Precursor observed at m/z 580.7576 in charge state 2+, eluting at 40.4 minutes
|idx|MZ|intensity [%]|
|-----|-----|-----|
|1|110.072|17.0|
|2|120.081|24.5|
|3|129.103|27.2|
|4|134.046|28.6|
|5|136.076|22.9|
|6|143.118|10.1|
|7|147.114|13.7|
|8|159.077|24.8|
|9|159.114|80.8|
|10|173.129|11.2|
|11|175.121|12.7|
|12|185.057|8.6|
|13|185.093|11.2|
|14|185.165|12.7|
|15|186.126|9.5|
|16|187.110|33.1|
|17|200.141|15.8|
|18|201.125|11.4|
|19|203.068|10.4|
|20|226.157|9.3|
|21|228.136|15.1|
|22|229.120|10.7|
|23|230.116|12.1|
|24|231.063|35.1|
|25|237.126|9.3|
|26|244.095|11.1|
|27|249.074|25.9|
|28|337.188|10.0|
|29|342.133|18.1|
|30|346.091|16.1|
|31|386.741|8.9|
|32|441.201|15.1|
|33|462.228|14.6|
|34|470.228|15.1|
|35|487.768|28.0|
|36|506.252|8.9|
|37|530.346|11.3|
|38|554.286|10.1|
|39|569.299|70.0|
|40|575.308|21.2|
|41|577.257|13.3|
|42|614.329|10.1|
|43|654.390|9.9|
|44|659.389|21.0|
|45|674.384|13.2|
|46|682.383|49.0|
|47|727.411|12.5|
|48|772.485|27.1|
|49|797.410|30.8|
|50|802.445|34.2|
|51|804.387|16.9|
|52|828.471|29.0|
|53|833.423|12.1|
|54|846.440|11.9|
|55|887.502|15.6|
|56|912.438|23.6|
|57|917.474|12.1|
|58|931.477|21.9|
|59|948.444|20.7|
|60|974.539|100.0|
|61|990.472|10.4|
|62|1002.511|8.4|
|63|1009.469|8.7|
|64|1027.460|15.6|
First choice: KPEDVLDDDD (99%)
Molecular formula: C47H73N11O23
Calculated monoisotopic mass: 1159.4881 Da
Intensity explained: 30%
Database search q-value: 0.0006
Measured neutral mass: 1159.501 Da
Specificity: one end was not made by the enzyme
Stretches of unproven order: K1-P2, E3-D4
Peak identities: y1 = 134.046; b2 = 226.157; y2-H2O = 231.063; y2 = 249.074; b3-H2O = 337.188; PED internal = 342.133; y3-H2O = 346.091; PEDV internal = 441.201; b4 = 470.228; PEDVL internal = 554.286; b5 = 569.299; a6 = 654.390; b6 = 682.383; b7 = 797.410; b8 = 912.438; b9 = 1027.460

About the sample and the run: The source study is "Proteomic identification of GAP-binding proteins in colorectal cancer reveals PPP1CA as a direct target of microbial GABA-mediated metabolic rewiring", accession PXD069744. The biological source of the sample is Homo sapiens. The peptides come from proteins digested with trypsin. Which instrument and fragmentation? Orbitrap Fusion Lumos and HCD.